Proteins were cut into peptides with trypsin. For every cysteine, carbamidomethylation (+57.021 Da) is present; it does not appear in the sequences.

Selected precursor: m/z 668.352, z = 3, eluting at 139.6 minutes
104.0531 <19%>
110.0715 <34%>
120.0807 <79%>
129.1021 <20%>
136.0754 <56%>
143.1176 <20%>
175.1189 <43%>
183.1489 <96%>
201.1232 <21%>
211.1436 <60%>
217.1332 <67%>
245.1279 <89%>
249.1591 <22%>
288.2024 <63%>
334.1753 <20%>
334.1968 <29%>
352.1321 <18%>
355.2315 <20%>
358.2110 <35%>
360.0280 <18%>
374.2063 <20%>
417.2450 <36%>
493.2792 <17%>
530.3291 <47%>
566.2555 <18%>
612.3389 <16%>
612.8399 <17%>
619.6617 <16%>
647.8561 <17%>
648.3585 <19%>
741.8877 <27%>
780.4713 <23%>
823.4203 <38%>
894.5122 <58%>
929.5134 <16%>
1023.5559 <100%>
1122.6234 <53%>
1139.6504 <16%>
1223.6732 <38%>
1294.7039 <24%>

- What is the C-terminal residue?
  The residue is arginine (R).

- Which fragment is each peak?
  internal-PL-CO: 183.1489
b(2): 245.1279
immonium F: 120.0807
a(2): 217.1332
y(2): 288.2024
internal-PL: 211.1436
y(7): 894.5122
immonium Y: 136.0754
y(9): 1122.6234
y(4): 530.3291
y(1): 175.1189
y(10): 1223.6732
y(14)++: 823.4203
y(3): 417.2450
b(3): 358.2110
immonium H: 110.0715
y(5)++: 334.1968
y(13)++: 741.8877
y(11): 1294.7039
y(6): 780.4713
internal-LYG: 334.1753
internal-PLY: 374.2063
immonium M: 104.0531
y(11)++ M+1: 648.3585
internal-YGM: 352.1321
y(11)++: 647.8561
internal-IHLE: 493.2792
y(10)++ M+1: 612.8399
y(10)++: 612.3389

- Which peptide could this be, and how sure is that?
  #1 FPLYGMATIDNIHLELR (0.99)

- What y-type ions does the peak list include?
  y1, y2, y3, y4, y5, y6, y7, y9, y10, y11, y13 and y14.

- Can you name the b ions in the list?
  b2 and b3.

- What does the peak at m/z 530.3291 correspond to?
  The peak at m/z 530.3291 is the ion y(4), which here means the last 4 residues (LELR), charge 1+.

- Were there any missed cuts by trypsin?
  Missed sites: 0.